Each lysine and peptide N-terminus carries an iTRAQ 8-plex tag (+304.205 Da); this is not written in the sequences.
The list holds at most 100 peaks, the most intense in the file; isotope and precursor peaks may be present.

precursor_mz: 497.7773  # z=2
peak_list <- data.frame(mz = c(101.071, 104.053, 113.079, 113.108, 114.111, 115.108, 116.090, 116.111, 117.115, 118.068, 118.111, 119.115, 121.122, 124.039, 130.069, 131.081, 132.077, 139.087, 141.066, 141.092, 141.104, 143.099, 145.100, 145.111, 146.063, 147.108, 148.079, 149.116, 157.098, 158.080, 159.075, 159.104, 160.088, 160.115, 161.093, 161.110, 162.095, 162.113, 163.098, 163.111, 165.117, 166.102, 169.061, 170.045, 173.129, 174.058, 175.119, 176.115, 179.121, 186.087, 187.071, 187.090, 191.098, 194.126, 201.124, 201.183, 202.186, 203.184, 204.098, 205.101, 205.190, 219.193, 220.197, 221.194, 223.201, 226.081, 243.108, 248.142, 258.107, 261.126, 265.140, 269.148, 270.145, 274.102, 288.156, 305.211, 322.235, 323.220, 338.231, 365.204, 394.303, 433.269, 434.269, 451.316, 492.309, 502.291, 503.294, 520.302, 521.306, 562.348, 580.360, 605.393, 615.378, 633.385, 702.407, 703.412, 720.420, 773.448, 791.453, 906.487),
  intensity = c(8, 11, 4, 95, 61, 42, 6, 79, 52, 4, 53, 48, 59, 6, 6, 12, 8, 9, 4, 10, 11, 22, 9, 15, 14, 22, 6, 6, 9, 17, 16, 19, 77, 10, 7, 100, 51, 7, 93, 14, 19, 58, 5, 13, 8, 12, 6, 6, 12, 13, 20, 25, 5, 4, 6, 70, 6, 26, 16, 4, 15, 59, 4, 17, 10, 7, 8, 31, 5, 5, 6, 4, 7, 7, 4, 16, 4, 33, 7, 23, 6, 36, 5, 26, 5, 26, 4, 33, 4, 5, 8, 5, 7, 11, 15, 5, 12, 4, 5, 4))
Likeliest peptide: QSISANA
Estimated confidence: probable
Runners-up: none
Modifications: only the fixed ones; Elemental formula: C34[13C]7H71N12[15N]O15; Precursor mass error: +0.3 ppm; Share of listed intensity explained: 39%; Backbone bonds with an ion: 5 of 6; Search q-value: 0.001; Precursor neutral mass: 993.540 Da; Residues whose order the peaks leave open: N6-A7
Explained peaks:
101.071,imm. Q
113.108,reporter
114.111,reporter
115.108,reporter
116.111,reporter
117.115,reporter
118.111,reporter
119.115,reporter
121.122,reporter
186.087,y2-H2O
187.071,y2-NH3
204.098,y2
205.101,y2 iso1
258.107,y3-NH3
305.211,cleaved tag
433.269,b1
434.269,b1 iso1
492.309,a2
502.291,b2-H2O
503.294,b2-H2O iso1
520.302,b2
521.306,b2 iso1
605.393,a3
615.378,b3-H2O
633.385,b3
702.407,b4-H2O
703.412,b4-H2O iso1
720.420,b4
773.448,b5-H2O
791.453,b5

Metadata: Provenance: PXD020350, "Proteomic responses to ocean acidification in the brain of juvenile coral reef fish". Material from Acanthochromis polyacanthus was analysed. Conditions of this sample: material: whole brain; time: juvenile, 5 weeks old; extract: protein, tryptic peptides, SCX fractionated; mixed channels: control and elevated CO2 (short-term, long-term, inter-generational) for sensitive and tolerant parental phenotypes. The peptides result from digestion with trypsin. Mass spectrometer used: Q Exactive HF.